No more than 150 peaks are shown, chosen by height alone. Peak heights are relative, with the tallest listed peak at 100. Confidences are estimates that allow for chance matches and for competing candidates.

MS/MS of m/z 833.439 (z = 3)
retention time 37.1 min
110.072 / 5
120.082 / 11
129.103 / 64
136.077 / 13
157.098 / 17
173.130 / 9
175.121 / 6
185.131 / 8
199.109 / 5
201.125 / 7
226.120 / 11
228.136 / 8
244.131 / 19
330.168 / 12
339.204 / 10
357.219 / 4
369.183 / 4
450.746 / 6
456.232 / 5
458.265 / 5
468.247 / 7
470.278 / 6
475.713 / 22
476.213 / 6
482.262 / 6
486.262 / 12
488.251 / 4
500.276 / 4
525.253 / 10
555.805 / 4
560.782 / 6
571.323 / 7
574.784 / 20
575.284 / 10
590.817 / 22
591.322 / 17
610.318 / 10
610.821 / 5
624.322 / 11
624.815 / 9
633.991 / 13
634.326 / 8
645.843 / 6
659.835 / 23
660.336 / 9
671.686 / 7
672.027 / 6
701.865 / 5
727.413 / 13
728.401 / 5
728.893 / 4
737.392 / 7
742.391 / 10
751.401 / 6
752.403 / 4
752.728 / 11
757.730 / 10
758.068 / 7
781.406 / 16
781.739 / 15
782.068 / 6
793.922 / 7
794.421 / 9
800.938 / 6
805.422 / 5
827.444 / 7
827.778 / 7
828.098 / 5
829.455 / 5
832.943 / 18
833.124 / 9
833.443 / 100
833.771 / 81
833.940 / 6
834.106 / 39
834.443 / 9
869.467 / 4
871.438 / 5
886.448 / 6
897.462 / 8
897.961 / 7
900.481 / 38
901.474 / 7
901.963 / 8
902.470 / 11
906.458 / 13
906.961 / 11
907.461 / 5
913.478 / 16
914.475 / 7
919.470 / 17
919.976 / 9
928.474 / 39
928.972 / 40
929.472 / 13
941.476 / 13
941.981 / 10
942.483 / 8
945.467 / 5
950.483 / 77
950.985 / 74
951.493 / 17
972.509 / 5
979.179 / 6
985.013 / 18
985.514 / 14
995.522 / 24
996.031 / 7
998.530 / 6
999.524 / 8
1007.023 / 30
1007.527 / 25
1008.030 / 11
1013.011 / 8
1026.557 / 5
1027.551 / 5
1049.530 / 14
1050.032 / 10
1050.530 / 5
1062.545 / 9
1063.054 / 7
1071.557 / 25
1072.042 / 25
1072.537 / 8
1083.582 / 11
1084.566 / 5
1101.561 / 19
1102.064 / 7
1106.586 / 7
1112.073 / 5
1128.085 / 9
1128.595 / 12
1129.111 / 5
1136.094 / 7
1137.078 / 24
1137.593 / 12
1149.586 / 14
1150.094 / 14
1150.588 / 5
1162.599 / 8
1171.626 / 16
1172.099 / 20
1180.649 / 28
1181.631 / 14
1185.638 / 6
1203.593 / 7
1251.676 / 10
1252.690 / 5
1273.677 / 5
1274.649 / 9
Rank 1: GVSLELPTDVVVAPGLGEGVTPTPR with a potassium ion in place of a proton (+37.956 Da); the site is not settled
How sure: very likely
Protein: Phosphoglycerate kinase (pgk, A0A8S0WDY2); Location: 258-282
Interpreted peaks: 175.121: y(1), 470.278: y(4), 571.323: y(5), 727.413: y(7), 913.478: y(9), 1026.557: y(10), 1083.582: y(11), 1180.649: y(12), 590.817: y(12)²⁺, 1251.676: y(13), 901.963: y(18)²⁺, 950.483: y(19)²⁺, 1007.023: y(20)²⁺, 1071.557: y(21)²⁺, 1128.085: y(22)²⁺, 752.403: y(22)³⁺, 1171.626: y(23)²⁺, 781.406: y(23)³⁺, 157.098: b(2), 244.131: b(3), 357.219: b(4), 486.262: b(5), 1162.599: y(12)-H2O, 941.476: y(19)-H2O²⁺, 998.530: y(20)-NH3²⁺, 1062.545: y(21)-H2O²⁺, 226.120: b(3)-H2O, 339.204: b(4)-H2O, 468.247: b(5)-H2O, 129.103: a(2), 458.265: a(5), 827.444: precursor-H2O³⁺, 833.443: precursor³⁺, 228.136: internal-GLG, 330.168: internal-SLE, 591.322: y(12)²⁺ isotope, 781.739: y(23)³⁺ isotope, 782.068: y(23)³⁺ 2nd isotope, 827.778: precursor-H2O³⁺ isotope, 833.771: precursor³⁺ isotope, 834.106: precursor³⁺ 2nd isotope, 834.443: precursor³⁺ 3rd isotope, 902.470: y(18)²⁺ isotope, 914.475: y(9) isotope, 941.981: y(19)-H2O²⁺ isotope, 942.483: y(19)-H2O²⁺ 2nd isotope, 950.985: y(19)²⁺ isotope, 951.493: y(19)²⁺ 2nd isotope, 1007.527: y(20)²⁺ isotope, 1008.030: y(20)²⁺ 2nd isotope, 1063.054: y(21)-H2O²⁺ isotope, 1128.595: y(22)²⁺ isotope, 1252.690: y(13) isotope

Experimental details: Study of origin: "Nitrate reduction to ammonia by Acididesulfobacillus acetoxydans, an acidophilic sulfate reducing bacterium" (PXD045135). This one is from Acididesulfobacillus acetoxydans. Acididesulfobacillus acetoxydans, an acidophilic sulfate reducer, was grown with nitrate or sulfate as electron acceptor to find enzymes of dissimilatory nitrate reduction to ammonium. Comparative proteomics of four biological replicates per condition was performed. The sample: strain: DSM 29876; material: cells; medium: anoxic basal medium with glycerol and yeast extract; time: mid-exponential phase; treatment: sulfate as electron acceptor (20 mM sulfate). Digestion protease: trypsin. Acquisition: HCD on Orbitrap Exploris 480.